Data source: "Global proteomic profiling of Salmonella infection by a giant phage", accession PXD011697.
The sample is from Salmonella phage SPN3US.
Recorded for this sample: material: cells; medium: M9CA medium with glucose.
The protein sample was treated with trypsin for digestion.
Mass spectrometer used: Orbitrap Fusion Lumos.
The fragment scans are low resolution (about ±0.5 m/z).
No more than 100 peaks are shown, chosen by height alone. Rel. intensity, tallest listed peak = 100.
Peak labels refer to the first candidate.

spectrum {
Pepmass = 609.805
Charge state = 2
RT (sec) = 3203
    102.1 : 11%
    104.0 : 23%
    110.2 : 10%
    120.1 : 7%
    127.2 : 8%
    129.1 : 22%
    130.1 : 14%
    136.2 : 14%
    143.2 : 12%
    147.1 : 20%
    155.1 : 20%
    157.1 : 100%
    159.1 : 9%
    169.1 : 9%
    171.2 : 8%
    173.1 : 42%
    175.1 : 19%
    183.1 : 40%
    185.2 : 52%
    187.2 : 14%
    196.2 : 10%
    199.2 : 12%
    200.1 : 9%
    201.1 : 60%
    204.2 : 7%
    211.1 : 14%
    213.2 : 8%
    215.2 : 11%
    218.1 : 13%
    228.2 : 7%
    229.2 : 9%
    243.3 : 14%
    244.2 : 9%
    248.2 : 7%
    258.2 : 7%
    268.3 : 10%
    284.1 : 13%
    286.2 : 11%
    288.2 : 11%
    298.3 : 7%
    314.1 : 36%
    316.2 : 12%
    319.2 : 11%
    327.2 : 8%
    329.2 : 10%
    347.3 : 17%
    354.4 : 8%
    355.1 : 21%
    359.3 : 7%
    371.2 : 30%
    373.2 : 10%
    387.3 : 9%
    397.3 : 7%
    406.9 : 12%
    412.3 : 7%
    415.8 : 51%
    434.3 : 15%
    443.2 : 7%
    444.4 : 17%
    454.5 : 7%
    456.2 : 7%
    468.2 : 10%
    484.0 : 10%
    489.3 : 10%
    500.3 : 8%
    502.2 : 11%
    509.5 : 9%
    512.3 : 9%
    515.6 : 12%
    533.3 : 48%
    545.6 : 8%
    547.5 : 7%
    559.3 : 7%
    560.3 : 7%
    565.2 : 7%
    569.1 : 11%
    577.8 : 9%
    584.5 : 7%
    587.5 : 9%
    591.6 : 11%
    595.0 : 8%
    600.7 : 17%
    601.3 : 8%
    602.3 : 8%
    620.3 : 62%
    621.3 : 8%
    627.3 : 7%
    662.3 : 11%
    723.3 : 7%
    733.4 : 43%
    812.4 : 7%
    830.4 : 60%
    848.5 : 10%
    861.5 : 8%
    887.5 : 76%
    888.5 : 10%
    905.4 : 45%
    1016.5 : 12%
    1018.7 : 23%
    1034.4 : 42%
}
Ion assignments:
mz,ion
147.1,y1
248.2,y2
319.2,y3
434.3,y4
533.3,y5
620.3,y6
733.4,y7
830.4,y8
415.8,y8²⁺
887.5,y9
444.4,y9²⁺
1018.7,y10
201.1,b2
129.1,y1-H2O
812.4,y8-H2O
183.1,b2-H2O
314.1,b3-H2O
371.2,b4-H2O
468.2,b5-H2O
102.1,a1
173.1,a2
600.7,parent-H2O²⁺
104.0,immonium M
621.3,y6 13C
888.5,y9 13C
Suggested sequence: EAMGPLSVDATK
ID confidence: 99%
Other possibilities: -
Formula: C51H87N13O19S
Monoisotopic mass: 1217.5962 Da
Bond coverage: 10 of 11
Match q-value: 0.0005
Neutral mass: 1217.595 Da
Residues the ladder does not order: E1-A2